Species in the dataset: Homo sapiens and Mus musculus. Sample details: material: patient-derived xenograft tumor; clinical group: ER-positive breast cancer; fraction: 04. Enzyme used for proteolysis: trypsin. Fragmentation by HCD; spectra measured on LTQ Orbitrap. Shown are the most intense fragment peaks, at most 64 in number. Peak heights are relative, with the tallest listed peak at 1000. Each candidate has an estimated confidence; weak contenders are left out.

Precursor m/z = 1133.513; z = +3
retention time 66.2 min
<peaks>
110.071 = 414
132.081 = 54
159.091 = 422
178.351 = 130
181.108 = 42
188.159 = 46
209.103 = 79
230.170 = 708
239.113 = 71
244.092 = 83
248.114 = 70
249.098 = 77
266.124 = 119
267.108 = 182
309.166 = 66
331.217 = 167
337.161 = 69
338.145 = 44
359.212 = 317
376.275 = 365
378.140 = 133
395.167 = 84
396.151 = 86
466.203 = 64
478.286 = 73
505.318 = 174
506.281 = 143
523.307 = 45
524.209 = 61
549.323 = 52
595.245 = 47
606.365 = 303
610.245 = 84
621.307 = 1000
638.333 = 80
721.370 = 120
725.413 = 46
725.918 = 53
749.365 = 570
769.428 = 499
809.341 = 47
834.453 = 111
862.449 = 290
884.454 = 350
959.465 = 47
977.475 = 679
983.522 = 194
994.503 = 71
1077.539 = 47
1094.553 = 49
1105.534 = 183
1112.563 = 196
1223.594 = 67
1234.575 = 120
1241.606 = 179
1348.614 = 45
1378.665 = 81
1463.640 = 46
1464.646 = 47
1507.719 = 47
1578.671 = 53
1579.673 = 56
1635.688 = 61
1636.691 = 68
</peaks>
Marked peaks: immonium H 110.071, immonium W 159.091, int AH-CO 181.108, int AH 209.103, whole tag 230.170, int HE-CO 239.113, int DQ 244.092, int HE-H2O 249.098, int GAH 266.124, int HE 267.108, a1 331.217, int AGAH 337.161, int AHE 338.145, b1 359.212, y1 376.275, int HEE-H2O 378.140, int GAHE 395.167, int HEE 396.151, a2 478.286, y2 505.318, b2 506.281, y3 606.365, b3 621.307, a4 721.370, b4 749.365, y4 769.428, a5 834.453, b5 862.449, y5 884.454, b6-H2O 959.465, b6 977.475, y6 983.522, a7 1077.539, y7-H2O 1094.553, b7 1105.534, y7 1112.563, y8-H2O 1223.594, b8 1234.575, y8 1241.606, b9 1348.614, y9 1378.665, b10 1463.640, b10 iso1 1464.646, b11 1578.671, b11 iso1 1579.673, b12 1635.688, b12 iso1 1636.691
What it could be:
1. [TMT6plex]-EFDQLDQENDDGWAGAHEEVDYTEK[TMT6plex] (0.99)
Modifications: a TMT 6/10/11-plex tag on the N-terminus and a TMT 6/10/11-plex tag on K25
Theoretical neutral mass: 3397.5264 Da
Intensity explained: 90%
Bond coverage: 21 of 24
Stretches of unproven order: W13-A16